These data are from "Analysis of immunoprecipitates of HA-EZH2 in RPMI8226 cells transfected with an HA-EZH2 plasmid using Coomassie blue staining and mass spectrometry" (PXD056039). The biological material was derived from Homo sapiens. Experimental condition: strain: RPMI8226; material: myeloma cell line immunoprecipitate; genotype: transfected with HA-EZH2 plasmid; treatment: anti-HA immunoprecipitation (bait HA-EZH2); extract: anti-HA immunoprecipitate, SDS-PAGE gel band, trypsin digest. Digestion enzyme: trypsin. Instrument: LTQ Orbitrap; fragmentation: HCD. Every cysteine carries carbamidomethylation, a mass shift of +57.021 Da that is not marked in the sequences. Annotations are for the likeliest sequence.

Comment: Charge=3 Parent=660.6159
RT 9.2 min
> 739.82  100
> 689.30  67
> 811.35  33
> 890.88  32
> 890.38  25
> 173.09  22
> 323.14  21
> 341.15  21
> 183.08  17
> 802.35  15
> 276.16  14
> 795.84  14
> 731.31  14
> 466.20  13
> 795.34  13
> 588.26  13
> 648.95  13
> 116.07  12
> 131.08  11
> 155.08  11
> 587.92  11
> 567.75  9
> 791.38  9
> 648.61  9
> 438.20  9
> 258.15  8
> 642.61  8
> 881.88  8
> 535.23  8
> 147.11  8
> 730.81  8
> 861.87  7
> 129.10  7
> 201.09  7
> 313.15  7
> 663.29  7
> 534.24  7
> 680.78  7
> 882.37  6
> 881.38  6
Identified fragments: y1 147.11, y2 276.16, y4 534.24, y5 663.29, y6 791.38, y9 2+ 567.75, y12 2+ 689.30, y13 2+ 739.82, y14 2+ 811.35, y15 2+ 861.87, y16 2+ 890.38, b2 201.09, y1-H2O 129.10, y2-H2O 258.15, y12-NH3 2+ 680.78, y13-H2O 2+ 730.81, y13-NH3 2+ 731.31, y14-H2O 2+ 802.35, y16-H2O 2+ 881.38, b2-H2O 183.08, b4-H2O 341.15, a2 173.09, y16-H2O 2+ M+1 881.88, y16 2+ M+1 890.88
Potential peptides:
1) EAGTE(+14.02)TGGENNDKEEEEK	90%
Mods: methylation on E5
Molecular formula: C77H122N22O39
Theoretical neutral mass: 1978.8240 Da
Share of listed intensity explained: 72%
Bonds covered: 11 of 17
Protein: Histone-lysine N-methyltransferase EZH2 (EZH2, Q15910)
Protein positions: 383-400
Stretches of unproven order: E1-A2, G7-E9, N10-D12